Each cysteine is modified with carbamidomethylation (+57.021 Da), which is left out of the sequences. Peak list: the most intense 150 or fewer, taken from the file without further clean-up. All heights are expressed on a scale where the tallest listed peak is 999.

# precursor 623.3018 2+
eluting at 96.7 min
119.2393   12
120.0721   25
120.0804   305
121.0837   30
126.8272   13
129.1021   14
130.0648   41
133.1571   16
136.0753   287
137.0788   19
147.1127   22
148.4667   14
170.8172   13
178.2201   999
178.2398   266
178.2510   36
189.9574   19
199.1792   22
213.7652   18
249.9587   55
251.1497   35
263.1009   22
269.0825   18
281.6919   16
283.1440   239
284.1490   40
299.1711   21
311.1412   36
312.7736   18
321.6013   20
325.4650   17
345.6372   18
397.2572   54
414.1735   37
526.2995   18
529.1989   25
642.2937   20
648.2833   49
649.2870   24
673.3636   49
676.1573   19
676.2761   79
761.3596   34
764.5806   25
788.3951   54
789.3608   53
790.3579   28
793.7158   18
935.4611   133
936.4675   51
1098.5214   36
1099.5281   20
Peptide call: FYFDFEHLK
Probability correct: 99%
Mods: none | Mass error: +2.0 ppm | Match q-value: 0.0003 | Residues whose order the peaks leave open: H7-L8
Peaks accounted for: [(120.0804, "imm F"), (121.0837, "imm F isotope"), (129.1021, "y1-H2O"), (136.0753, "imm Y"), (137.0788, "imm Y isotope"), (147.1127, "y1"), (283.1440, "a2"), (284.1490, "a2 isotope"), (311.1412, "b2"), (397.2572, "y3"), (526.2995, "y4"), (673.3636, "y5"), (788.3951, "y6"), (935.4611, "y7"), (936.4675, "y7 isotope"), (1098.5214, "y8"), (1099.5281, "y8 isotope")]

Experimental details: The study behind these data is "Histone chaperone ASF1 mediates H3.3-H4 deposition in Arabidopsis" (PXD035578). The sample was prepared from Arabidopsis thaliana. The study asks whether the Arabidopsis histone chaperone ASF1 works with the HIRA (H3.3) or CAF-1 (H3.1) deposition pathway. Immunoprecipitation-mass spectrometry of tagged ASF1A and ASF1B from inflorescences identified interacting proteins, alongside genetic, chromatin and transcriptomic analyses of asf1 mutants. Recorded for this sample: strain: Col-0; method: IP-MS, 140 min gradient, Orbitrap. The proteins had been digested by trypsin. Fragmentation was carried out by HCD.